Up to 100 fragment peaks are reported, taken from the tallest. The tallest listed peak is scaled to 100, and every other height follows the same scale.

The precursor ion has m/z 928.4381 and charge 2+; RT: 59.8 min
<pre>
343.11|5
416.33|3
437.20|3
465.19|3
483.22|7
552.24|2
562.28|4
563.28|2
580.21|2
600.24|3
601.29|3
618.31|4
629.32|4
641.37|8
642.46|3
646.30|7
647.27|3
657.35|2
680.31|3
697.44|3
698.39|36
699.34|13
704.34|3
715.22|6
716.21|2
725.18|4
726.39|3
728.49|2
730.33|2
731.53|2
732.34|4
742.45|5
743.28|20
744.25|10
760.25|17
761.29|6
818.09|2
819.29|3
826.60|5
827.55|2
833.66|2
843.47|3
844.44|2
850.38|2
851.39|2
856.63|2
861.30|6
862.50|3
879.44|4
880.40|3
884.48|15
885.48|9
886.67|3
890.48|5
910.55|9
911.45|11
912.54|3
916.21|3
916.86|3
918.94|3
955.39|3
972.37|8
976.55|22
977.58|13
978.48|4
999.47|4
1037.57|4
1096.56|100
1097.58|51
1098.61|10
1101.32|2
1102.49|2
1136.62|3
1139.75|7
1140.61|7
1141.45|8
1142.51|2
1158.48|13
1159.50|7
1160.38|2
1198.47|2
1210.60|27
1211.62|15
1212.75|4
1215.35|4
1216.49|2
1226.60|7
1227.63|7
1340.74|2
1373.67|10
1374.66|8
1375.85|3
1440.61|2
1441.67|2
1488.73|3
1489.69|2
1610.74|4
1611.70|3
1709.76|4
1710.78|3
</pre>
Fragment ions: 416.33: y4; 465.19: b4-H2O; 483.22: b4; 618.31: a5; 641.37: y6; 642.46: y6 isotope; 646.30: b5; 647.27: b5 isotope; 698.39: y7; 699.34: y7 isotope; 732.34: a6; 743.28: b6-NH3; 744.25: b6-NH3 isotope; 760.25: b6; 761.29: b6 isotope; 884.48: y8; 885.48: y8 isotope; 955.39: b8-NH3; 972.37: b8; 999.47: y9; 1096.56: y10; 1097.58: y10 isotope; 1141.45: b9-NH3; 1142.51: b9-NH3 isotope; 1158.48: b9; 1159.50: b9 isotope; 1198.47: b10-NH3; 1210.60: y11; 1211.62: y11 isotope; 1373.67: y12; 1374.66: y12 isotope; 1440.61: b12; 1441.67: b12 isotope; 1488.73: y13; 1489.69: y13 isotope; 1610.74: b14; 1611.70: b14 isotope; 1709.76: b15; 1710.78: b15 isotope
Top candidate: FGYDYNPDWGPQGIVK [very high]
Elemental formula: C88H118N20O25
Share of listed intensity explained: 64%
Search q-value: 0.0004
Precursor neutral mass: 1854.862 Da
Order taken from the database: F1-Y3, P11-Q12, G13-I14

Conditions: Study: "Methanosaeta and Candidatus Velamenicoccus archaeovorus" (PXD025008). Recorded for this sample: run type: fraction series; organism: Methanosaeta and Candidatus Velamenicoccus archaeovorus (enrichment culture); material: cells; medium: methanogenic medium with limonene as carbon source; extract: 10 000 S pellet (10kS cells); fraction: gel slice 01. Protease for the digest: trypsin. The mass spectrometer used was LTQ Orbitrap Velos, with CID as the fragmentation method. Low-resolution MS/MS; allow 0.5 m/z on fragment masses.